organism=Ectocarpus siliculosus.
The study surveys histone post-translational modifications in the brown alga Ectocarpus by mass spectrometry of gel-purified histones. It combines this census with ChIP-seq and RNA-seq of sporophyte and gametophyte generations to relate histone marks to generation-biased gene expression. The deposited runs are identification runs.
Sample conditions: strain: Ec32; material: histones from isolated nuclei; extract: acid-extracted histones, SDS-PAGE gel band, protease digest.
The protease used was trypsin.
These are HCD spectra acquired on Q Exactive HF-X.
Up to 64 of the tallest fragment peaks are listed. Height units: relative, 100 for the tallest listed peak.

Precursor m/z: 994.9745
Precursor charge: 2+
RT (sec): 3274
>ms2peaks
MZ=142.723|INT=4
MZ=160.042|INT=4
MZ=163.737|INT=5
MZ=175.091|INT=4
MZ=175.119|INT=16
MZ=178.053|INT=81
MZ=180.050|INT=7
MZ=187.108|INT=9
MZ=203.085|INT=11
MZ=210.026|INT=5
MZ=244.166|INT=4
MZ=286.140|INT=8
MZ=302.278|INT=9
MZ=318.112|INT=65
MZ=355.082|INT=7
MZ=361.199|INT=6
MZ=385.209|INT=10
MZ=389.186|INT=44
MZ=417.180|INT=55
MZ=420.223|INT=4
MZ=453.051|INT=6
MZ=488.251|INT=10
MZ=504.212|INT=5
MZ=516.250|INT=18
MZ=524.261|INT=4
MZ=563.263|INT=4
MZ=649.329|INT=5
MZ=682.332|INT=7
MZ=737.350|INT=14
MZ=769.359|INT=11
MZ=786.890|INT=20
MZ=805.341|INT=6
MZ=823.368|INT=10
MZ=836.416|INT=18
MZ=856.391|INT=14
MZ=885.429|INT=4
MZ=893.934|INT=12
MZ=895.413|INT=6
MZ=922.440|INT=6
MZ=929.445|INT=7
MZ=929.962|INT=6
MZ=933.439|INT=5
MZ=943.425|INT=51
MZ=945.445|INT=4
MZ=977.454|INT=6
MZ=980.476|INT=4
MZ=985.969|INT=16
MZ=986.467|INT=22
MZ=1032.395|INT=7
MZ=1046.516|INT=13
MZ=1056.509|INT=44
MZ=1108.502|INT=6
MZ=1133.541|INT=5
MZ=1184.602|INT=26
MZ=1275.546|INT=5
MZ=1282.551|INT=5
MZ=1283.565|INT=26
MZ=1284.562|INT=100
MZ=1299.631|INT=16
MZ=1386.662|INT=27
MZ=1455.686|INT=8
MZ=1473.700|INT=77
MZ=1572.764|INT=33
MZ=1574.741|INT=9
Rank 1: MADVVSSDKLSSSGTYWR
Assignment confidence: firm
Lower-ranked matches: n/a
Elemental formula: C85H133N23O30S | Monoisotopic mass: 1987.9309 Da | Precursor mass error: +1.8 ppm | Backbone bonds with an ion: 16 of 17 | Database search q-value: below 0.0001 | Organism: Ectocarpus siliculosus | Order not shown by the fragments: G14-T15
Ion assignments: a2 = 175.091, y1 = 175.119, internal-VS = 187.108, b2 = 203.085, internal-ADV = 286.140, b3 = 318.112, y2 = 361.199, internal-ADVV = 385.209, a4 = 389.186, b4 = 417.180, a5 = 488.251, b5 = 516.250, y3 = 524.261, y5 = 682.332, y13^2 = 737.350, y6 = 769.359, y14^2 = 786.890, b8 = 805.341, y15^2 = 836.416, y7 = 856.391, y16-17^2 = 885.429, y16^2 = 893.934, y17^2 = 929.445, b9 = 933.439, y8 = 943.425, parent-18^2 = 985.969, parent-17^2 = 986.467, b10 = 1046.516, y9 = 1056.509, b11 = 1133.541, y10 = 1184.602, y11 = 1299.631, y12 = 1386.662, y13-18 = 1455.686, y13 = 1473.700, y14 = 1572.764